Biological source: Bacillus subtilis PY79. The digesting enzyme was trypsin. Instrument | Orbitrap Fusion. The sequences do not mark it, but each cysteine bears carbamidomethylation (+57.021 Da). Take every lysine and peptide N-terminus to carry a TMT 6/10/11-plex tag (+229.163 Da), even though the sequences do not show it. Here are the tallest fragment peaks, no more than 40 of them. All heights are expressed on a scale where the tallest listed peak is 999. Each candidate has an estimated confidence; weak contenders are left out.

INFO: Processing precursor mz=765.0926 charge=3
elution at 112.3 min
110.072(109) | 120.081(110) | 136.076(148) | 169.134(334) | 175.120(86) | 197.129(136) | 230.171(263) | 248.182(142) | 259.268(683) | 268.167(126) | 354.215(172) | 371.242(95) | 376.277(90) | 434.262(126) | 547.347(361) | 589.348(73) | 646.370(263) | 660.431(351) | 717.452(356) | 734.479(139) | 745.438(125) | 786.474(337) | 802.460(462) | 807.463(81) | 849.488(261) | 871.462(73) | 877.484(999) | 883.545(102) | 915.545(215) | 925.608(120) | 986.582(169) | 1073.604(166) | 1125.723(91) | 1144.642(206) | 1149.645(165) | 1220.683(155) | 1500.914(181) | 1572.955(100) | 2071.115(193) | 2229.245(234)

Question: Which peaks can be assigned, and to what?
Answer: 175.120 y1; 371.242 y3; 589.348 y5; 646.370 y6; 745.438 y7; 802.460 y8; 915.545 y9; 986.582 y10; 1149.645 y11; 1220.683 y12; 434.262 b2; 547.347 b3; 660.431 b4; 717.452 b5; 877.484 b6; 1073.604 b8; 1144.642 b9; 354.215 y3-17; 849.488 a6; 169.134 internal PV-28; 197.129 internal PV; 268.167 internal PVA; 120.081 Imm-F; 136.076 Imm-Y; 230.171 cleaved tag

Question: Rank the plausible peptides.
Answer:
  GFIIGCPVAYALGVGFAPVR: 99%